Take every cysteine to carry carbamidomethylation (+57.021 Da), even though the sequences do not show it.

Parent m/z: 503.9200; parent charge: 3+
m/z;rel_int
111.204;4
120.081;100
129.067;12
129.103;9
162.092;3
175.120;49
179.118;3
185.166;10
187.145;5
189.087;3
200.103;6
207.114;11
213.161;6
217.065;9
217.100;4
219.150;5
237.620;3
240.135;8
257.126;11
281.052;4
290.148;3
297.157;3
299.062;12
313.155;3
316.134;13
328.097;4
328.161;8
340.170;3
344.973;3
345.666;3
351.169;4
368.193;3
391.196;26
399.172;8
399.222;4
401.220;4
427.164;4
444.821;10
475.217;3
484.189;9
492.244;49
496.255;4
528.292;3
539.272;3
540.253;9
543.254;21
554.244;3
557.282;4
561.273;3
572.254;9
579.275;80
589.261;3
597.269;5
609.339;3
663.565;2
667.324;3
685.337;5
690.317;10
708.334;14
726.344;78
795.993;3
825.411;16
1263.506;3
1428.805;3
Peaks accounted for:
m/z 120.081: immonium F
m/z 175.120: y_1
m/z 185.166: internal-VL-CO
m/z 189.087: internal-ST
m/z 200.103: internal-QA
m/z 213.161: internal-VL
m/z 237.620: y_4-H2O++
m/z 290.148: y_2
m/z 313.155: b_3
m/z 391.196: y_3
m/z 475.217: y_4-NH3
m/z 492.244: y_4
m/z 554.244: b_5-H2O
m/z 572.254: b_5
m/z 579.275: y_5
m/z 667.324: b_6-H2O
m/z 685.337: b_6
m/z 708.334: y_6-H2O
m/z 726.344: y_6
m/z 825.411: y_7
Putative IDs:
  (ac)-AQACVLVFSTTDR [0.99]
Modifications: acetylation on the N-terminus | Molecular formula: C64H104N18O22S | Precursor error: +5.8 ppm | Matched intensity: 64% | Organism: Homo sapiens | Order taken from the database: A1-A3, C4-V5

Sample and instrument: Taxonomy: Homo sapiens. Fragmentation: HCD.